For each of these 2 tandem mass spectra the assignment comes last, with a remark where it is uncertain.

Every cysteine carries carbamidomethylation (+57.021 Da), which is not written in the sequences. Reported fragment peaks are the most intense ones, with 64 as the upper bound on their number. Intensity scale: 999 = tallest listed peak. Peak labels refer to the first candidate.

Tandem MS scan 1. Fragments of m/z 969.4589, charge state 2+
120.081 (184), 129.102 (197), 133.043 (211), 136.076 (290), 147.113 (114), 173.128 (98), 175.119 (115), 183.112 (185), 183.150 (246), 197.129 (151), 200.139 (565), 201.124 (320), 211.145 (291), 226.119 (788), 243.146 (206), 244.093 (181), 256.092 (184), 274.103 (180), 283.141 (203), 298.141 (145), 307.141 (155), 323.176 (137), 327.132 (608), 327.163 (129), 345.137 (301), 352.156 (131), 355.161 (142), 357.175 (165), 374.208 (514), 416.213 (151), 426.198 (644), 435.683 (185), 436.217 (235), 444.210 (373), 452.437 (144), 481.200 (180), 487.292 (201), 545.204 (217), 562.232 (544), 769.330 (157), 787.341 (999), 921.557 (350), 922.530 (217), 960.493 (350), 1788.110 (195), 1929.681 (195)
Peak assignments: no ion series assigned
Best hit: no peptide assigned

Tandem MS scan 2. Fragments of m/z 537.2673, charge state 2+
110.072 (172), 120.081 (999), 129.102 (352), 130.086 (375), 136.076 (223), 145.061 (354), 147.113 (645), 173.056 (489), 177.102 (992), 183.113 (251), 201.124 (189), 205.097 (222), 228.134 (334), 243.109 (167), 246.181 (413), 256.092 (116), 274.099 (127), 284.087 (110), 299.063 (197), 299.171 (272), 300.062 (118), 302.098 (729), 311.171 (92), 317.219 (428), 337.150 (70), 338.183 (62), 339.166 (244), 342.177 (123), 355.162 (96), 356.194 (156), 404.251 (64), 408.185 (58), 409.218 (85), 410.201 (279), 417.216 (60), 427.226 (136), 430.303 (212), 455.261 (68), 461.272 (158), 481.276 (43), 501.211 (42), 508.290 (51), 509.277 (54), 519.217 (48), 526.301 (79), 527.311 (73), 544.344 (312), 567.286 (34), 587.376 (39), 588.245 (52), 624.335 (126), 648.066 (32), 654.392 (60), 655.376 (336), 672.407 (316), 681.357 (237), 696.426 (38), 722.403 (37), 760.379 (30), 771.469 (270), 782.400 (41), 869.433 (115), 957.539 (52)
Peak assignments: no ion series assigned
Best hit: unknown

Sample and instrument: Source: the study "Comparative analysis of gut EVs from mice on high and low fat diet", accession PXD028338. The analysed material came from Mus musculus. Small intestine cultured overnight in EV-depleted RPMI; EVs isolated from the conditioned medium by differential ultracentrifugation and sucrose cushion; FASP trypsin digestion; nano-LC C18 Orbitrap positive-mode data-dependent top-15 HCD MS/MS. The sample: material: small intestine-derived extracellular vesicles; treatment: high-fat diet; extract: ultracentrifugation and sucrose cushion EV pellet. Digestion of the proteins employed trypsin. Analysis was carried out on Q Exactive HF.